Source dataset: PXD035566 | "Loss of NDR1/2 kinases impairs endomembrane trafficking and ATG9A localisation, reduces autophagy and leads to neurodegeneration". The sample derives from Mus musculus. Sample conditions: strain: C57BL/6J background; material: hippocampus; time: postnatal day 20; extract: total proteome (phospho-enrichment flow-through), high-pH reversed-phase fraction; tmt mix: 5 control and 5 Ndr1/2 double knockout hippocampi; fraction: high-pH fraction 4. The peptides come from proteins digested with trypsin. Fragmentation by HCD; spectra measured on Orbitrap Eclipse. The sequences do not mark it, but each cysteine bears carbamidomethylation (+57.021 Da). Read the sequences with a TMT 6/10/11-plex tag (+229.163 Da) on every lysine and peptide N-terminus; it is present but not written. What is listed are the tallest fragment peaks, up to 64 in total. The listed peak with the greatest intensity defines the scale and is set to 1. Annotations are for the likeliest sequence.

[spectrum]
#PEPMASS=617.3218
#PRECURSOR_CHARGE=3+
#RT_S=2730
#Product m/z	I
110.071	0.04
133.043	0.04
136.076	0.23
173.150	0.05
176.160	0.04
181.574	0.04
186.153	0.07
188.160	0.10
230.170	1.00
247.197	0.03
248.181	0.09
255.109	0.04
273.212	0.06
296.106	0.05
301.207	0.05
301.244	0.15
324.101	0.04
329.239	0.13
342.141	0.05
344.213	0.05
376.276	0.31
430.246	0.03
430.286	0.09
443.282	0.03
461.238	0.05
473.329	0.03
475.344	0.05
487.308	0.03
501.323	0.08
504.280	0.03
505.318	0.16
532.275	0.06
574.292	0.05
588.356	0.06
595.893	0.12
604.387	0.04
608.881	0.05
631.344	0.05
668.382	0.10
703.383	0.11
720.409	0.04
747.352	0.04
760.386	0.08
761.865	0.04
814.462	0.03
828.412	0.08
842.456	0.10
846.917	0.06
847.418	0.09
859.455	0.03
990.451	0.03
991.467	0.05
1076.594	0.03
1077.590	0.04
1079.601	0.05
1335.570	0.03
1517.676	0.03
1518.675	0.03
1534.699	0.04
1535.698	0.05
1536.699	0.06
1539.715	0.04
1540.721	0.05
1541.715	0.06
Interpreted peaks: y1 376.276, y2 505.318, y3 668.382, y4 828.412, y5 991.467, y6(2+) 574.292, b1 329.239, b2 430.286, b3 501.323, b4 588.356, b5 703.383, b6(2+) 430.246, y2-H2O 487.308, b6-NH3 842.456, a1 301.244, a3 473.329, immonium C(cam) 133.043, immonium Y 136.076, intact tag 230.170
Call: VTASDRYCYEK (almost certain)
PTMs: only the fixed ones; Elemental formula: C75[13C]8H130N18[15N]2O25S; Monoisotopic mass: 1848.9446 Da; Mass error: -0.5 ppm; Intensity explained: 56%; Bonds covered: 10 of 10; Species: Mus musculus; Precursor neutral mass: 1848.944 Da; Order not shown by the fragments: none